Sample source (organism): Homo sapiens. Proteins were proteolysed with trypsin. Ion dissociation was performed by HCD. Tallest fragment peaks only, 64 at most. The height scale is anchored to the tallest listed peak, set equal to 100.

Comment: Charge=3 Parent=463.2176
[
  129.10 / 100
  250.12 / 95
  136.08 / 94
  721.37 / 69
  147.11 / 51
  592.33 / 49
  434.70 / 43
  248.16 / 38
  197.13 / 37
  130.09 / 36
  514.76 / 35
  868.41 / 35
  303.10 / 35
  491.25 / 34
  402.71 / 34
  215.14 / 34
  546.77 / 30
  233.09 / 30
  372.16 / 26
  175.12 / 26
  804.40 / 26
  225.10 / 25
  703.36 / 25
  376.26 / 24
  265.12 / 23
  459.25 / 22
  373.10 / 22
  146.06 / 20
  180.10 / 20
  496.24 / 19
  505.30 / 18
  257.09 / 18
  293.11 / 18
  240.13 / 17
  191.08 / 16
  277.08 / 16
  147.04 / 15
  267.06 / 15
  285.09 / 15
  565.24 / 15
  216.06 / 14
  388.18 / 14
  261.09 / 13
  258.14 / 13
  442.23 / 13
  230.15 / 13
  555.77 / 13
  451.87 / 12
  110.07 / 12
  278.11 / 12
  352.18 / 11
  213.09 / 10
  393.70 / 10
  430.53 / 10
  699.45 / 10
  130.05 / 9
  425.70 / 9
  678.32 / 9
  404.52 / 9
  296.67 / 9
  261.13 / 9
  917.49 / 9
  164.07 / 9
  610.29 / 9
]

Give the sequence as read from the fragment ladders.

With a charge of 3+, the precursor at m/z 463.2176 amounts to 1386.631 Da as a neutral molecule.

y-ion ladder, read starting at the C-terminus, from H2O plus a proton (19.018):
y1 147.11: +128.09 = K
y2 248.16: +101.05 = T
y3 376.26: +128.10 = K
y4 505.30: +129.04 = E
y5 592.33: +87.03 = S
y6 721.37: +129.04 = E
y7 868.41: +147.04 = M(+15.99)
Gap between the last y ion and the whole peptide (MH+): 519.23 = an unread stretch

Combined: [519.23 Da]M[+15.9949]ESEKTK. These steps give only the mass of each gap.

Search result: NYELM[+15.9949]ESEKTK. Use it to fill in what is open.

NYEL weighs 519.233, for the gap of 519.23.
Calculated mass 1386.634 Da; observed 1386.631 Da.

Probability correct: 0.99
Labelled peaks: 147.11 = y1, 248.16 = y2, 376.26 = y3, 505.30 = y4, 592.33 = y5, 296.67 = y5++, 721.37 = y6, 868.41 = y7, 434.70 = y7++, 491.25 = y8++, 555.77 = y9++, 278.11 = b2, 129.10 = y1-H2O, 130.09 = y1-NH3, 230.15 = y2-H2O, 703.36 = y6-H2O, 352.18 = y6-H2O++, 804.40 = y7-CH4SO, 402.71 = y7-CH4SO++, 425.70 = y7-H2O++, 917.49 = y8-CH4SO, 459.25 = y8-CH4SO++, 546.77 = y9-H2O++, 261.09 = b2-NH3, 250.12 = a2, 240.13 = internal-EK-H2O, 258.14 = internal-EK, 261.13 = internal-LM[+15.9949], 265.12 = internal-YE-CO, 277.08 = internal-M[+15.9949]E, 293.11 = internal-YE, 136.08 = Imm-Y